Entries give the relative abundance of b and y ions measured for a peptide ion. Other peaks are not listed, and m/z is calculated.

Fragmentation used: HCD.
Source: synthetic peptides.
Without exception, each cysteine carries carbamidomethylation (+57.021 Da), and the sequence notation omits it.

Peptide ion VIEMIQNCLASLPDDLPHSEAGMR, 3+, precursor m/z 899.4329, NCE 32
1) 175.119   50 [y1]
2) 213.160   340 [b2]
3) 342.202   509 [b3]
4) 363.181   40 [y3]
5) 394.179   60 [y7++]
6) 434.218   110 [y4]
7) 442.706   120 [y8++]
8) 473.243   230 [b4]
9) 556.761   50 [y10++]
10) 563.261   50 [y5]
11) 586.327   60 [b5]
12) 614.275   10 [y11++]
13) 650.293   140 [y6]
14) 662.801   559 [y12++]
15) 719.343   90 [y13++]
16) 762.859   60 [y14++]
17) 787.352   90 [y7]
18) 798.378   80 [y15++]
19) 828.428   20 [b7]
20) 854.920   40 [y16++]
21) 884.404   689 [y8]
22) 934.935   20 [y17++]
23) 988.459   30 [b8]
24) 991.957   20 [y18++]
25) 997.488   240 [y9]
26) 1055.986   20 [y19++]
27) 1112.515   140 [y10]
28) 1227.542   40 [y11]
29) 1242.569   20 [y22++]
30) 1324.595   999 [y12]
31) 1437.679   90 [y13]
32) 1524.711   180 [y14]
33) 1595.748   90 [y15]
34) 1708.832   20 [y16]

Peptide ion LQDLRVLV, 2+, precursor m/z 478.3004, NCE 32
1) 118.086   100 [y1]
2) 231.170   40 [y2]
3) 242.150   140 [b2]
4) 313.685   50 [b5++]
5) 357.177   40 [b3]
6) 363.219   50 [b6++]
7) 421.758   20 [y7++]
8) 486.340   70 [y4]
9) 599.424   400 [y5]
10) 626.362   90 [b5]
11) 714.451   999 [y6]
12) 725.430   130 [b6]
13) 838.515   40 [b7]
14) 842.509   290 [y7]

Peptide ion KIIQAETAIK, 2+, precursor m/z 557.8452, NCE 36
1) 147.113   438 [y1]
2) 242.186   175 [b2]
3) 260.197   210 [y2]
4) 331.234   123 [y3]
5) 355.270   105 [b3]
6) 432.282   298 [y4]
7) 554.366   53 [b5]
8) 561.324   123 [y5]
9) 632.361   368 [y6]
10) 683.409   53 [b6]
11) 760.420   333 [y7]
12) 784.456   105 [b7]
13) 855.493   281 [b8]
14) 873.504   999 [y8]
15) 968.578   35 [b9]
16) 986.588   228 [y9]

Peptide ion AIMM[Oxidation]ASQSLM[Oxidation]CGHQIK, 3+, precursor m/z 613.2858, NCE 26
1) 147.113   50 [y1]
2) 185.128   210 [b2]
3) 316.169   60 [b3]
4) 388.255   30 [y3]
5) 445.205   10 [y7++]
6) 463.204   40 [b4]
7) 501.747   10 [y8++]
8) 534.241   40 [b5]
9) 545.263   60 [y9++]
10) 582.336   10 [y5]
11) 609.292   10 [y10++]
12) 652.808   200 [y11++]
13) 688.326   440 [y12++]
14) 742.366   70 [y6]
15) 761.844   490 [y13++]
16) 827.364   999 [y14++]
17) 889.402   70 [y7]
18) 1002.486   30 [y8]
19) 1089.518   50 [y9]

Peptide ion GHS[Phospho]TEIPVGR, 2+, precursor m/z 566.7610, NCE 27
1) 175.119   70 [y1]
2) 195.088   849 [b2]
3) 232.140   90 [y2]
4) 362.086   80 [b3]
5) 428.262   999 [y4]
6) 538.250   140 [y9++]
7) 541.346   290 [y5]
8) 592.176   180 [b5]
9) 670.388   150 [y6]
10) 705.260   370 [b6]
11) 771.436   549 [y7]
12) 938.434   460 [y8]

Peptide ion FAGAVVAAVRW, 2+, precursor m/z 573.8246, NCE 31
1) 205.097   20 [y1]
2) 219.113   320 [b2]
3) 276.134   450 [b3]
4) 347.171   380 [b4]
5) 351.208   10 [y6++]
6) 361.198   70 [y2]
7) 446.240   170 [b5]
8) 460.267   70 [y3]
9) 471.780   10 [b10++]
10) 500.290   30 [y10++]
11) 531.304   220 [y4]
12) 545.308   40 [b6]
13) 602.341   599 [y5]
14) 616.345   10 [b7]
15) 701.409   999 [y6]
16) 800.478   559 [y7]
17) 871.515   90 [y8]
18) 928.536   649 [y9]
19) 942.552   30 [b10]
20) 999.573   120 [y10]

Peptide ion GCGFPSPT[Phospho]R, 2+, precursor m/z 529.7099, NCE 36
1) 175.119   440 [y1]
2) 218.059   859 [b2]
3) 275.081   999 [b3]
4) 453.186   60 [y3]
5) 540.218   80 [y4]
6) 637.271   500 [y5]
7) 841.360   190 [y7]

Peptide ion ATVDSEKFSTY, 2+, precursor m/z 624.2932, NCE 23
1) 173.092   470 [b2]
2) 182.081   569 [y1]
3) 272.160   30 [b3]
4) 283.129   330 [y2]
5) 370.161   50 [y3]
6) 387.187   190 [b4]
7) 474.219   80 [b5]
8) 483.232   20 [b9++]
9) 517.229   40 [y4]
10) 538.251   380 [y9++]
11) 588.775   110 [y10++]
12) 603.262   80 [b6]
13) 645.324   160 [y5]
14) 731.357   50 [b7]
15) 774.367   190 [y6]
16) 861.399   500 [y7]
17) 878.425   140 [b8]
18) 965.457   310 [b9]
19) 976.426   999 [y8]
20) 1066.505   360 [b10]
21) 1075.494   589 [y9]
22) 1176.542   20 [y10]

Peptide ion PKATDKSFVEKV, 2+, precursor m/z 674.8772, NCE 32
1) 118.086   80 [y1]
2) 226.155   999 [b2]
3) 246.181   619 [y2]
4) 297.192   340 [b3]
5) 375.224   250 [y3]
6) 513.267   250 [b5]
7) 552.290   180 [b10++]
8) 562.303   160 [y10++]
9) 616.338   829 [b11++]
10) 626.351   440 [y11++]
11) 641.362   140 [b6]
12) 708.393   120 [y6]
13) 836.488   210 [y7]
14) 875.462   130 [b8]
15) 951.515   210 [y8]
16) 974.531   539 [b9]
17) 1052.562   290 [y9]
18) 1103.573   729 [b10]
19) 1123.599   929 [y10]

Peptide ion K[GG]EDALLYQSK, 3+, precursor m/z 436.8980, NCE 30
1) 147.113   90 [y1]
2) 234.145   340 [y2]
3) 263.137   30 [y4++]
4) 319.679   70 [y5++]
5) 362.203   200 [y3]
6) 372.188   120 [b2]
7) 487.215   180 [b3]
8) 525.267   999 [y4]
9) 558.252   679 [b4]
10) 638.351   689 [y5]
11) 671.336   500 [b5]
12) 751.435   90 [y6]
13) 784.420   60 [b6]

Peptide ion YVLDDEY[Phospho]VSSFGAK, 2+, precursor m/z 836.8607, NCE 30
1) 147.113   170 [y1]
2) 263.139   999 [b2]
3) 275.171   280 [y3]
4) 509.272   110 [y5]
5) 596.304   460 [y6]
6) 695.372   350 [y7]
7) 705.795   130 [y12++]
8) 938.402   310 [y8]
9) 1067.444   160 [y9]
10) 1182.471   480 [y10]
11) 1297.498   629 [y11]
12) 1410.583   619 [y12]

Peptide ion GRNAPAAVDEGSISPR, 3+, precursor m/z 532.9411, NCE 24
1) 175.119   20 [y1]
2) 236.648   10 [y4++]
3) 248.635   20 [b5++]
4) 272.172   150 [y2]
5) 284.154   60 [b6++]
6) 319.672   390 [b7++]
7) 359.204   519 [y3]
8) 369.206   400 [b8++]
9) 373.196   10 [y7++]
10) 399.210   90 [b4]
11) 426.720   250 [b9++]
12) 430.709   60 [y8++]
13) 472.288   290 [y4]
14) 480.243   70 [y9++]
15) 491.241   180 [b10++]
16) 519.752   80 [b11++]
17) 559.320   310 [y5]
18) 563.268   30 [b12++]
19) 567.300   210 [b6]
20) 616.341   939 [y6]
21) 638.337   999 [b7]
22) 737.405   440 [b8]
23) 745.384   330 [y7]
24) 852.432   220 [b9]
25) 860.411   759 [y8]
26) 959.479   50 [y9]
27) 981.475   20 [b10]

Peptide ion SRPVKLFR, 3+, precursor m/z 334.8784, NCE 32
1) 175.119   500 [y1]
2) 218.139   20 [y3++]
3) 244.140   490 [b2]
4) 322.187   769 [y2]
5) 341.193   140 [b3]
6) 380.247   20 [y6++]
7) 435.271   999 [y3]
8) 440.262   330 [b4]
9) 458.298   40 [y7++]
10) 563.366   240 [y4]
11) 568.357   210 [b5]
12) 662.435   40 [y5]